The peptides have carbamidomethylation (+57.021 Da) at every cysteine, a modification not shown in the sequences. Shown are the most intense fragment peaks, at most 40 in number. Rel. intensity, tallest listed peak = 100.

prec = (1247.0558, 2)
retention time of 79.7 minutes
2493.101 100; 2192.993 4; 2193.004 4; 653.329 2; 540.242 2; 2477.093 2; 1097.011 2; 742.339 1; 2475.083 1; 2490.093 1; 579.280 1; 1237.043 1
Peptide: GGGEPAAIYFDNSQTGWYLGM[+15.9949]DK - 0.60; else anything else - 0.40
Peak identities: 2493.101 = precursor, 2192.993 = y19, 653.329 = b8, 540.242 = b7, 1097.011 = y19^2, 742.339 = y6, 579.280 = y5

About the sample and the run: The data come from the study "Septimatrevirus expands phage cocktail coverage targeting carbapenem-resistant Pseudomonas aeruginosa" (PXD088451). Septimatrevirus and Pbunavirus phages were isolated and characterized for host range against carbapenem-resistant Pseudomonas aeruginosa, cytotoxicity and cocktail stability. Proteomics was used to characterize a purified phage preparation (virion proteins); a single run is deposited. Protease: trypsin. The instrument was timsTOF HT.